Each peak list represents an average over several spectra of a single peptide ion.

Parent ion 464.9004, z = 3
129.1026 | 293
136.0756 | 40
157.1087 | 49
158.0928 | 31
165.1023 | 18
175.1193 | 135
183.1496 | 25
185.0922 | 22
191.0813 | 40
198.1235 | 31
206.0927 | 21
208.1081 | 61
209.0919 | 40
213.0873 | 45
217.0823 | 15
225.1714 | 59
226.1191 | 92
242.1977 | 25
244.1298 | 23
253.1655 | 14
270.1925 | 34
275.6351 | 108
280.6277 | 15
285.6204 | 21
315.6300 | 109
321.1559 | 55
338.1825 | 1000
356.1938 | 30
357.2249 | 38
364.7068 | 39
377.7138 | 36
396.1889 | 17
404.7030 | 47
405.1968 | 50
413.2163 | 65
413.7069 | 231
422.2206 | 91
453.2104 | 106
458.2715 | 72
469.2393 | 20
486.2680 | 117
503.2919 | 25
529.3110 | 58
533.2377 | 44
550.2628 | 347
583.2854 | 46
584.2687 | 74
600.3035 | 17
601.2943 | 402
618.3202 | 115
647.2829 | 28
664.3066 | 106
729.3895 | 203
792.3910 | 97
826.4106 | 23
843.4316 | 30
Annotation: 136.0756 Imm-Y, 157.1087 y1-H2O+, 158.0928 y1-NH3+, 175.1193 y1+, 185.0922 internal-PD-CO, 213.0873 internal-PD, 217.0823 internal-SE, 242.1977 a2+, 244.1298 internal-DK, 253.1655 b2-NH3+, 270.1925 b2+, 275.6351 y4++, 321.1559 y2-NH3+, 338.1825 y2+, 356.1938 b6-H2O++, 357.2249 b3+, 413.2163 b7-H2O++, 413.7069 b7-NH3++, 422.2206 b7++, 453.2104 y3+, 458.2715 a4+, 469.2393 b4-NH3+, 486.2680 b4+, 533.2377 y4-NH3+, 550.2628 y4+, 583.2854 b5-H2O+, 584.2687 b5-NH3+, 601.2943 b5+, 647.2829 y5-NH3+, 664.3066 y5+, 729.3895 b6+, 826.4106 b7-NH3+, 843.4316 b7+
Leading candidate: RISEDKNPDYR
Est. probability: 0.99
Formula: C58H93N19O21; Share of listed intensity explained: 73%; Bonds covered: 9 of 10; Order not fixed by the main ion series: R1-I2

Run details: Organism(s): Homo sapiens. The experiment used HCD for fragmentation.